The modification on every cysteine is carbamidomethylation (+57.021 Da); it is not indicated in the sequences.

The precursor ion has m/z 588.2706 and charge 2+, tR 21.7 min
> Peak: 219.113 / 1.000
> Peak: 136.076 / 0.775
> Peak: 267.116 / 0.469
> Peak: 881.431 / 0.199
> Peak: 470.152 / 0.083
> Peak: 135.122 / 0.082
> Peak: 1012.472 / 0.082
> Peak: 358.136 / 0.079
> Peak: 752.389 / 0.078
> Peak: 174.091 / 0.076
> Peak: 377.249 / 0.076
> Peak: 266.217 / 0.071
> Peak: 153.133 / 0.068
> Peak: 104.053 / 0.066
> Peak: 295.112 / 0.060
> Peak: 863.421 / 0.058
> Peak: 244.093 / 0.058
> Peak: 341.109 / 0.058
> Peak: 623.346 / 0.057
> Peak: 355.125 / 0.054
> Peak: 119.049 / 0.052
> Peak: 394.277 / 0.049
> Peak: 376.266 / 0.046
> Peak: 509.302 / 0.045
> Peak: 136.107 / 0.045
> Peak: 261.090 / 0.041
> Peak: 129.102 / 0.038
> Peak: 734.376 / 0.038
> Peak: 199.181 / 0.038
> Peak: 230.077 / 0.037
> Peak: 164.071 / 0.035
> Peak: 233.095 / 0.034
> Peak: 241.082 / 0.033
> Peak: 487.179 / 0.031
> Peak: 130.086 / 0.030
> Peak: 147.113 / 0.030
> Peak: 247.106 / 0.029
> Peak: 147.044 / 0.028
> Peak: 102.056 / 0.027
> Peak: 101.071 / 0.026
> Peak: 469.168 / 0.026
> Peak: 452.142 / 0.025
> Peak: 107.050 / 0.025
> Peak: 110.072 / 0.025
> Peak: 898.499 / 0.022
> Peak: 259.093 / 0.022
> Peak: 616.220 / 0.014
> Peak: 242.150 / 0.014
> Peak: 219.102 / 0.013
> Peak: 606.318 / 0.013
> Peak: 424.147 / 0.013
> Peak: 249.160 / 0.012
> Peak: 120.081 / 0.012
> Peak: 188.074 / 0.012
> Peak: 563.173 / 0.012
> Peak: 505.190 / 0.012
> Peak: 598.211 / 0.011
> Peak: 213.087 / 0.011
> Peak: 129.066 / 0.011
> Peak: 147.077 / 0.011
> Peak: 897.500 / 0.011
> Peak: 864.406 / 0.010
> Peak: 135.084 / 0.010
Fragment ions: 153.13: y1 | 266.22: y2 | 394.28: y3 | 509.30: y4 | 623.35: y5 | 752.39: y6 | 881.43: y7 | 1012.47: y8 | 295.11: b2 | 135.12: y1-H2O | 136.11: y1-NH3 | 376.27: y3-H2O | 377.25: y3-NH3 | 606.32: y5-NH3 | 734.38: y6-H2O | 863.42: y7-H2O | 864.41: y7-NH3 | 267.12: a2 | 230.08: int. ND | 233.10: int. ME-CO | 241.08: int. EE-H2O | 242.15: int. QL | 244.09: int. EN | 259.09: int. EE | 261.09: int. ME | 358.14: int. NDQ | 487.18: int. ENDQ | 101.07: Q immonium | 102.06: E immonium | 104.05: M immonium | 136.08: Y immonium
Putative IDs: {"YMEENDQLK(+6.02)": "99%"}
Formula: C43[13C]6H76N12O19S; Calculated mass: 1174.5272 Da; Mass error: -0.4 ppm; Intensity explained: 60%; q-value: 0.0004; Order taken from the database: none

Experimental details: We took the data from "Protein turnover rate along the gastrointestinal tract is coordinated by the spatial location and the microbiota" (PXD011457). The sample comes from Mus musculus. Sample details: treatment: germ-free. Enzymatic digestion was performed using trypsin. Which fragmentation method? HCD.